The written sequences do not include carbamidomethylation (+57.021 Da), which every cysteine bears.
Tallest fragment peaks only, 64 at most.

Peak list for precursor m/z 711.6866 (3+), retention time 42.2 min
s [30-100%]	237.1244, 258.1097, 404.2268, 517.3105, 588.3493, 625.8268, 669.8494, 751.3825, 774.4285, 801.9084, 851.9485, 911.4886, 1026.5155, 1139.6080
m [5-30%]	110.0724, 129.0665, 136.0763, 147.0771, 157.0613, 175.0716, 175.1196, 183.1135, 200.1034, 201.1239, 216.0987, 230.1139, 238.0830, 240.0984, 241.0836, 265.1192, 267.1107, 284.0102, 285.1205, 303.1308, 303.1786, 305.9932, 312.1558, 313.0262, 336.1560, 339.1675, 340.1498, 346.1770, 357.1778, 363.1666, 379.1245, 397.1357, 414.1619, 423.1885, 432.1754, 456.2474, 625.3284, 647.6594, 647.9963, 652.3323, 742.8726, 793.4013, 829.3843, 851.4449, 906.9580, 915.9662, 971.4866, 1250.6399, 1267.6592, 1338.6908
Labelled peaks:
175.12	y1
303.18	y2
404.23	y3
517.31	y4
588.35	y5
774.43	y6
911.49	y7
456.25	y7^2
1026.52	y8
1139.61	y9
1267.66	y10
1338.69	y11
669.85	y11^2
751.38	y12^2
801.91	y13^2
851.44	y14^2
915.97	y15^2
175.07	b2
303.13	b3
432.18	b4
1250.64	y10-NH3
625.33	y10-H2O^2
742.87	y12-NH3^2
793.40	y13-NH3^2
906.96	y15-H2O^2
971.49	y16-NH3^2
157.06	b2-H2O
285.12	b3-H2O
414.16	b4-H2O
147.08	a2
183.11	int. VT-H2O
200.10	int. AQ
201.12	int. VT
216.10	int. SQ
230.11	int. TQ
237.12	int. TY-CO
240.10	int. QE-H2O
258.11	int. QE
265.12	int. TY
336.16	int. TYA
339.17	int. QEV-H2O
357.18	int. QEV
363.17	int. YAQ
110.07	immonium H
136.08	immonium Y
851.95	y14^2 13C
Proposed peptide: SSQEVTYAQLDHWALTQR
Conf.: 99%
Error: +4.4 ppm
Matched intensity: 83%
Cleavages seen: 16 of 17
Protein match: Leukocyte-associated immunoglobulin-like receptor 1 (LAIR1, Q6GTX8)
Taxon: Homo sapiens
Precursor neutral mass: 2132.038 Da
Stretches of unproven order: none

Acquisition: Sampled organism(s): Homo sapiens. The experiment used HCD for fragmentation.